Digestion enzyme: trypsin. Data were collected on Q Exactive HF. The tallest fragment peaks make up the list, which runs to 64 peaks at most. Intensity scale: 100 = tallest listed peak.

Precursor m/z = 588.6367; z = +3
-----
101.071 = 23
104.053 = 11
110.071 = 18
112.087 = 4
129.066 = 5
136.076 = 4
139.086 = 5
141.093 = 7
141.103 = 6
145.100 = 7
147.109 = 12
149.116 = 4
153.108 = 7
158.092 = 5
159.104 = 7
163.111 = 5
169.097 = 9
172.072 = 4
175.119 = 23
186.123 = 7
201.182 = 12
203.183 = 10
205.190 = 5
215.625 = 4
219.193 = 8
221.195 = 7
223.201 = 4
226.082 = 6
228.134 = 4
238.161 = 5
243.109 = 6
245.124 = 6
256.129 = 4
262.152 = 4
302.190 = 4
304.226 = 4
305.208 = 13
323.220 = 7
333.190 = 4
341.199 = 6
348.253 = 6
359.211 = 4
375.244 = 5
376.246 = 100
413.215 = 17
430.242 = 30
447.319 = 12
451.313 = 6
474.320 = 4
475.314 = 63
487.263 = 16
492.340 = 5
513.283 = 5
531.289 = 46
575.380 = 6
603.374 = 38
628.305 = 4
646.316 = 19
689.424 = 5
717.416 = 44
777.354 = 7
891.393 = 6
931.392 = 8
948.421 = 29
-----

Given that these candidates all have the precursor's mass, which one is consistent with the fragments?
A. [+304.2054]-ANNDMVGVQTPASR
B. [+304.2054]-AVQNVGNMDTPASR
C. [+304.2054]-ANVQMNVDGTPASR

[+304.2054]-AVQNVGNMDTPASR (B). The b and y ions that match come to 7 for A, 14 for B and 8 for C.

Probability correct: 0.99
Matched peaks:
Q immonium	101.071
M immonium	104.053
R-NH3 immonium	112.087
PA-CO internal	141.103
y1-NH3	158.092
PA internal	169.097
GN internal	172.072
y1	175.119
y4++	215.625
VQ internal	228.134
QN internal	243.109
y2-NH3	245.124
PAS internal	256.129
y2	262.152
y3	333.190
a1	348.253
b1	376.246
y4-NH3	413.215
y4	430.242
a2	447.319
b2	475.314
y5-H2O	513.283
y5	531.289
a3	575.380
b3	603.374
y6-H2O	628.305
y6	646.316
a4	689.424
b4	717.416
y7	777.354
y8	891.393
y9-NH3	931.392
y9	948.421